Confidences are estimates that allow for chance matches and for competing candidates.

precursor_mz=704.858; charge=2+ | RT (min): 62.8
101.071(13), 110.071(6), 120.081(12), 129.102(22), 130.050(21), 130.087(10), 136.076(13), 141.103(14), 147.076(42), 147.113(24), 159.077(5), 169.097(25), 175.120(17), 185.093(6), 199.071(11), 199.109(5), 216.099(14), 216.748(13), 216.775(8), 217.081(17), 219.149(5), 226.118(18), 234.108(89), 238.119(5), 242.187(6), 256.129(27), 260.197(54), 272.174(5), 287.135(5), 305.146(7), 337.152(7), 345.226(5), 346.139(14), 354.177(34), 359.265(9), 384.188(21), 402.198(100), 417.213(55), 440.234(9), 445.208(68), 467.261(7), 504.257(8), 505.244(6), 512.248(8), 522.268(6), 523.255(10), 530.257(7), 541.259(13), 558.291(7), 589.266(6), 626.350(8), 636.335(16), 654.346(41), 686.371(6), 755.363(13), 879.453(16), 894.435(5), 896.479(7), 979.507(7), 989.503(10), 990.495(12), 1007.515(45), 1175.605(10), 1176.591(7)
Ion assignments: 101.071 immonium Q, 130.050 y1-NH3, 141.103 AP-CO internal, 147.076 y1, 159.077 SA internal, 169.097 AP internal, 185.093 PS internal, 199.109 PT internal, 216.099 y2-H2O, 217.081 y2-NH3, 226.118 PQ internal, 234.108 y2, 238.119 SAP-H2O internal, 256.129 SAP internal, 287.135 y3-H2O, 305.146 y3, 354.177 PQQ internal, 384.188 y4-H2O, 402.198 y4, 512.248 y5-H2O, 522.268 PQQPA internal, 530.257 y5, 541.259 PSPTSA internal, 626.350 a7, 636.335 b7-H2O, 654.346 b7, 755.363 y7, 879.453 b9, 989.503 b10-H2O, 990.495 b10-NH3, 1007.515 b10, 1175.605 b12
Match: LPSPTSAPQQPASQ - 0.90
Mods: none
Monoisotopic mass: 1407.6994 Da
Matched intensity: 60%
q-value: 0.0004
Protein match: Synapsin-1 (SYN1, P17600)
Neutral mass: 1407.701 Da
Termini: one end was not made by the enzyme
Residues the ladder does not order: L1-A7, P8-Q9

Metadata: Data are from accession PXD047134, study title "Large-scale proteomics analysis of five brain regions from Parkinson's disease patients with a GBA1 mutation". Sampled organism(s): Homo sapiens. Experimental condition: material: brain tissue; clinical group: idiopathic Parkinson's disease. The peptides result from digestion with trypsin. Measured on Q Exactive HF (HCD).